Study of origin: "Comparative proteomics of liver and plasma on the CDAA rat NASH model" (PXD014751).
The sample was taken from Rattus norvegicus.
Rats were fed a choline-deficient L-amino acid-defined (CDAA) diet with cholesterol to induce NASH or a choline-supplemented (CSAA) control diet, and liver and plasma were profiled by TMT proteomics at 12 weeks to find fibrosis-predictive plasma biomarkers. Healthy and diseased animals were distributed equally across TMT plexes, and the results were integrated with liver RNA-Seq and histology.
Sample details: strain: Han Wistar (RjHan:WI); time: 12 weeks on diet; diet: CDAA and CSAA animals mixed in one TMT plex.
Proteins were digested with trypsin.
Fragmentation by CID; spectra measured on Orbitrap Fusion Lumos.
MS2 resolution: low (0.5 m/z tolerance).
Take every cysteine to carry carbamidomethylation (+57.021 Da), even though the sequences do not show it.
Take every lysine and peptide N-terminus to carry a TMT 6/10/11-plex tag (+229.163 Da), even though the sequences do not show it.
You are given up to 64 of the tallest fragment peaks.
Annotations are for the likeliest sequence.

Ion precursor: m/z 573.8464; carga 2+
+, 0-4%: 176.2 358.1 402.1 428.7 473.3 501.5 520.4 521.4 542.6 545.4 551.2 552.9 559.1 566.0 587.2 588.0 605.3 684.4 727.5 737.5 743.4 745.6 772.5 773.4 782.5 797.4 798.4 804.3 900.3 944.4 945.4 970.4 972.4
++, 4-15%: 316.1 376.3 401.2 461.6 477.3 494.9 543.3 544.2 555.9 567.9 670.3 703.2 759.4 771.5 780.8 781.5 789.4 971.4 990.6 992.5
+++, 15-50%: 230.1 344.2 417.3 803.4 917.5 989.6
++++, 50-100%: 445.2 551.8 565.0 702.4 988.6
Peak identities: 376.3 y1 +K, 702.4 y5, 789.4 y6 +S, 445.2 b2 +QS, 771.5 b6, 543.3 y3-NH3, 417.3 a2, 565.0 prec-H2O++, 703.2 y5 isotope
Top hit: QSAAPSK
Estimated probability: 0.45
Next best: QSSAAPK, probability 0.15
Another sequence also explains some of the peaks.
Observed mass: 1145.678 Da